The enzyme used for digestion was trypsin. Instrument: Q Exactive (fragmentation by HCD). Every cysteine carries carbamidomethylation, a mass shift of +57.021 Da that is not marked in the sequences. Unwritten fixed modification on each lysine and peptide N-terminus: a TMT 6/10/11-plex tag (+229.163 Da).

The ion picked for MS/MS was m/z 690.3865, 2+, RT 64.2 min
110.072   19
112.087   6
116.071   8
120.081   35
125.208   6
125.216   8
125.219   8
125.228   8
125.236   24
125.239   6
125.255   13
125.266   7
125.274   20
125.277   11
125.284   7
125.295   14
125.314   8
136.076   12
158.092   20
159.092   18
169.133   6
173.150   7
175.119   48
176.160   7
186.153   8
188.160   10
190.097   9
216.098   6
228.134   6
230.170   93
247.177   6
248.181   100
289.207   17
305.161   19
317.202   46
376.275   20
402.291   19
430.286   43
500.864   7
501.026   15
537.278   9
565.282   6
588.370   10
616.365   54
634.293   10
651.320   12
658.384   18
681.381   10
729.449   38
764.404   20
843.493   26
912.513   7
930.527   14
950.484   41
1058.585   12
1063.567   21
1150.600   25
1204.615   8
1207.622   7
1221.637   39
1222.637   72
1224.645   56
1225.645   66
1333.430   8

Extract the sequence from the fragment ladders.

A precursor at m/z 690.3865 with charge 2+ means a neutral mass of 1378.758 Da.

Beginning at water plus a proton (19.018), read the y ions from the C-terminus:
y1 175.119: +156.101 = R
y 537.278: +362.159 = an unresolved gap
y 651.320: +114.042 = N
y 764.404: +113.084 = L/I
y 950.484: +186.080 = W
y 1063.567: +113.083 = L/I
Step from the last y ion to MH+: 316.20 = S with the terminal +229.16

b series read N-terminus first; origin at a proton (1.007):
b1 317.202: +316.195 = S with the terminal +229.16
b2 430.286: +113.084 = L/I
b3 616.365: +186.079 = W
b4 729.449: +113.084 = L/I
b5 843.493: +114.044 = N
b6 930.527: +87.034 = S
b7 1058.585: +128.058 = Q
From: last b ion; to: whole peptide (MH+ - H2O); difference: 303.17 = tentatively F + R, order unknown

Between the cleavages of b 1058.585 and y 175.119, by the precursor mass: 147.07 = F

Result: SIWLNSQFR, 1378.756 Da (calculated). Note that the steps do not separate L from I.

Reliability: secure
Peak labels: 230.17 [intact tag], 616.37 [b3], 175.12 [y1], 317.20 [b1], 430.29 [b2], 950.48 [y7], 729.45 [b4], 120.08 [immonium F], 843.49 [b5], 1063.57 [y8], 158.09 [y1-NH3], 764.40 [y6], 305.16 [y2-NH3], 402.29 [a2], 159.09 [immonium W], 289.21 [a1], 930.53 [b6], 651.32 [y5], 1058.59 [b7], 681.38 [prec-H2O++], 588.37 [a3], 634.29 [y5-NH3], 537.28 [y4], 912.51 [b6-H2O], 112.09 [immonium R-NH3], 228.13 [LN internal], 216.10 [SQ internal]